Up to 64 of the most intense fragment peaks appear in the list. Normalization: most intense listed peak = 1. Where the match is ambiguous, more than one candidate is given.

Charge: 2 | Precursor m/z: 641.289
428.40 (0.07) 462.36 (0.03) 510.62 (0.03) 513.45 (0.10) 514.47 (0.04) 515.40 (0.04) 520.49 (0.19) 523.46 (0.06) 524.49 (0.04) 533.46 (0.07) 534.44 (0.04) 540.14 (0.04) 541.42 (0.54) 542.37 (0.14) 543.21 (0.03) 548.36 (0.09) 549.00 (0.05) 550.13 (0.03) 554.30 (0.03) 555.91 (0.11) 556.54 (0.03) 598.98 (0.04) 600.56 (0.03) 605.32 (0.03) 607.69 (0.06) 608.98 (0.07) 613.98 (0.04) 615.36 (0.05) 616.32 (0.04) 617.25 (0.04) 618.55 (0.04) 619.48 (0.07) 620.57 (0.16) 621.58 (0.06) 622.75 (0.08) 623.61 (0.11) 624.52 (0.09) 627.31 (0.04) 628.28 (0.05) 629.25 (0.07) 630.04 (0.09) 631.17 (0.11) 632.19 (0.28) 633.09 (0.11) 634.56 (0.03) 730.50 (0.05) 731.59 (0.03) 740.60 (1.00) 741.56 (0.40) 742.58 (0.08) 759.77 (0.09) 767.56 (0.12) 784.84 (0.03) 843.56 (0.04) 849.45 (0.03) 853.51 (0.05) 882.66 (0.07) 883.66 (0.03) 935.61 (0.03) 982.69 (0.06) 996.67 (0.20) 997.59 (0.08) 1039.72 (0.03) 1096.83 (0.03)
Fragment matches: 462.36 [y4], 533.46 [y5 +A], 620.57 [y6 +S], 767.56 [y7 +F], 882.66 [y8 +D], 996.67 [y9 +N], 548.36 [y10^2 +V], 935.61 [b9], 621.58 [y6 13C], 883.66 [y8 13C], 997.59 [y9 13C]
Best candidate: DAVNDFSADATR
Conf.: high, 99%
Mods: none
Molecular formula: C52H80N16O22
Calculated mass: 1280.5633 Da
Share of listed intensity explained: 16%
Cleavages seen: 8 of 11
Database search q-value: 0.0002
Observed mass: 1280.563 Da
Stretches of unproven order: D1-A2, A10-R12

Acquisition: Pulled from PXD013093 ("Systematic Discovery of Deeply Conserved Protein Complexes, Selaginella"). The sample derives from Selaginella moellendorffii. Recorded for this sample: run type: fraction series; material: green tissue; extract: native protein extract, size exclusion chromatography; fraction: SEC fraction 06. Proteins were digested with trypsin. The data come from Orbitrap Fusion Lumos. Low-resolution MS/MS; allow 0.5 m/z on fragment masses.